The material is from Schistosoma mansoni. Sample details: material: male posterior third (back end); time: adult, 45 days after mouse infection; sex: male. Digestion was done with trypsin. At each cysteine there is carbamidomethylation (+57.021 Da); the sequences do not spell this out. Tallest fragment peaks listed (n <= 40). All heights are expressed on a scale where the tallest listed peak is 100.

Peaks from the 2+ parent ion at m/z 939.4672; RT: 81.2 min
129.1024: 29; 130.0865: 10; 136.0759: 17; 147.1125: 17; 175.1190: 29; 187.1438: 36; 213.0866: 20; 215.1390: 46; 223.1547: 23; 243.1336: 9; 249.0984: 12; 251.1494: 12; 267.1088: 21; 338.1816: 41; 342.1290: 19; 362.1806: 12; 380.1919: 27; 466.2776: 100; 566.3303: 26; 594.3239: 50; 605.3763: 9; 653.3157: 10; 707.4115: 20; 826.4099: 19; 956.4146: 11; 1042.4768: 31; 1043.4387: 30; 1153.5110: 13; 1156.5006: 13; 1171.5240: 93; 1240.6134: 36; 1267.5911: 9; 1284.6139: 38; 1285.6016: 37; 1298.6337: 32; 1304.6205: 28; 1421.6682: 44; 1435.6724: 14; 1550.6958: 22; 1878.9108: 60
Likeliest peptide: TLLEHIESETSGDYRK (high, 99%)
Chemical formula: C80H128N22O30; Precursor error: +1.7 ppm; Bond coverage: 10 of 15; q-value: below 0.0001; Observed mass: 1876.920 Da
Peak assignments: y3 at 466.2776, y10 at 1171.5240, b5 at 594.3239, b2 at 215.1390, y12 at 1421.6682, y11 at 1284.6139, a2 at 187.1438, b11 at 1240.6134, y9 at 1042.4768, y1-H2O at 129.1024, int(LEH) at 380.1919, a5 at 566.3303, int(HI-CO) at 223.1547, y13 at 1550.6958, int(EH) at 267.1088, b6 at 707.4115, y7 at 826.4099, Imm-Y at 136.0759, y1 at 147.1125, y10-H2O at 1153.5110, int(LEH-H2O) at 362.1806, int(HI) at 251.1494, int(EH-H2O) at 249.0984, y1-NH3 at 130.0865, y11-NH3 at 1267.5911, int(LE) at 243.1336